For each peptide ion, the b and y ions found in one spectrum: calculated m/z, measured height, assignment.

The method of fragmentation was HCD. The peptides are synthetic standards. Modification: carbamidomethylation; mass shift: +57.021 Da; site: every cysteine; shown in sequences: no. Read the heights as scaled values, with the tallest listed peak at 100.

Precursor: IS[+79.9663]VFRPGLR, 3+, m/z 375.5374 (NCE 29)
[
175.119 ... 46 <y1>
221.642 ... 6 <y4++>
281.090 ... 4 <b2>
288.203 ... 2 <y2>
299.693 ... 12 <y5++>
345.224 ... 5 <y3>
373.227 ... 72 <y6++>
422.761 ... 72 <y7++>
442.277 ... 100 <y4>
506.260 ... 5 <y8++>
]

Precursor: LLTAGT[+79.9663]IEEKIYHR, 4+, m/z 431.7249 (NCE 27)
[
175.119 ... 48 <y1>
227.175 ... 100 <b2>
294.666 ... 10 <y4++>
312.178 ... 37 <y2>
328.223 ... 13 <b3>
358.714 ... 18 <y5++>
363.201 ... 11 <y8+++>
399.260 ... 10 <b4>
423.235 ... 36 <y6++>
475.241 ... 96 <y3>
487.756 ... 86 <y7++>
499.908 ... 11 <y12+++>
544.298 ... 52 <y8++>
588.325 ... 69 <y4>
663.316 ... 26 <y10++>
698.835 ... 37 <y11++>
716.420 ... 29 <y5>
749.359 ... 21 <y12++>
845.463 ... 18 <y6>
974.505 ... 28 <y7>
]

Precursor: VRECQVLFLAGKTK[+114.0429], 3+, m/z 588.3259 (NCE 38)
[
256.177 ... 7 <b2>
261.156 ... 48 <y1>
273.129 ... 2 <b4++>
337.158 ... 25 <b5++>
362.203 ... 74 <y2>
385.219 ... 5 <b3>
386.692 ... 13 <b6++>
490.298 ... 32 <y3>
545.250 ... 17 <b4>
547.320 ... 67 <y4>
618.357 ... 100 <y5>
673.309 ... 95 <b5>
731.441 ... 34 <y6>
772.377 ... 90 <b6>
878.509 ... 19 <y7>
885.461 ... 70 <b7>
991.594 ... 4 <y8>
1032.530 ... 34 <b8>
1145.614 ... 2 <b9>
]

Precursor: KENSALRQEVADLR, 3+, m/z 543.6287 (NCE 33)
[
175.119 ... 8 <y1>
258.145 ... 2 <b2>
288.203 ... 100 <y2>
400.225 ... 1 <b7++>
474.267 ... 3 <y4>
493.773 ... 1 <y8++>
528.775 ... 3 <b9++>
550.315 ... 2 <y9++>
573.336 ... 3 <y5>
578.309 ... 2 <b10++>
585.833 ... 3 <y10++>
613.828 ... 1 <b11++>
629.349 ... 7 <y11++>
671.341 ... 21 <b12++>
686.371 ... 29 <y12++>
702.378 ... 1 <y6>
750.892 ... 37 <y13++>
830.437 ... 2 <y7>
]

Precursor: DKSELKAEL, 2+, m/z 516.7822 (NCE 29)
[
132.102 ... 27 <y1>
244.129 ... 30 <b2>
261.145 ... 11 <y2>
332.182 ... 9 <y3>
386.714 ... 16 <b7++>
451.235 ... 100 <b8++>
573.288 ... 38 <b5>
701.383 ... 29 <b6>
772.420 ... 29 <b7>
901.463 ... 15 <b8>
]

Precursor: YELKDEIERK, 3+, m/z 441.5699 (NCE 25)
[
152.111 ... 5 <y2++>
273.174 ... 14 <y4++>
293.113 ... 26 <b2>
303.214 ... 7 <y2>
337.695 ... 7 <y5++>
432.257 ... 29 <y3>
459.256 ... 26 <y7++>
515.798 ... 100 <y8++>
545.341 ... 14 <y4>
580.320 ... 67 <y9++>
674.383 ... 10 <y5>
778.362 ... 12 <b6>
789.410 ... 26 <y6>
917.505 ... 7 <y7>
]

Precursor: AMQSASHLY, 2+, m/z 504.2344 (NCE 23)
[
182.081 ... 19 <y1>
203.085 ... 47 <b2>
295.165 ... 5 <y2>
331.143 ... 21 <b3>
403.196 ... 61 <y7++>
413.697 ... 2 <b8++>
418.175 ... 6 <b4>
432.224 ... 6 <y3>
468.716 ... 23 <y8++>
489.213 ... 2 <b5>
519.256 ... 21 <y4>
590.293 ... 20 <y5>
677.325 ... 100 <y6>
713.304 ... 4 <b7>
805.384 ... 90 <y7>
826.388 ... 9 <b8>
]

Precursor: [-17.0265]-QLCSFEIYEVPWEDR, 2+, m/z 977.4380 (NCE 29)
[
175.119 ... 11 <y1>
290.146 ... 7 <y2>
385.154 ... 19 <b3>
472.186 ... 14 <b4>
619.254 ... 18 <b5>
702.321 ... 100 <y5>
748.297 ... 43 <b6>
801.389 ... 26 <y6>
861.381 ... 15 <b7>
930.432 ... 21 <y7>
1093.495 ... 44 <y8>
1206.579 ... 22 <y9>
1335.622 ... 17 <y10>
]

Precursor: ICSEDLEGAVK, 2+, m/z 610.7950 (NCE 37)
[
147.113 ... 31 <y1>
246.181 ... 21 <y2>
274.122 ... 26 <b2>
317.218 ... 9 <y3>
374.240 ... 69 <y4>
503.282 ... 31 <y5>
554.253 ... 8 <y10++>
605.224 ... 4 <b5>
616.366 ... 33 <y6>
731.393 ... 38 <y7>
860.436 ... 31 <y8>
947.468 ... 100 <y9>
1107.499 ... 41 <y10>
]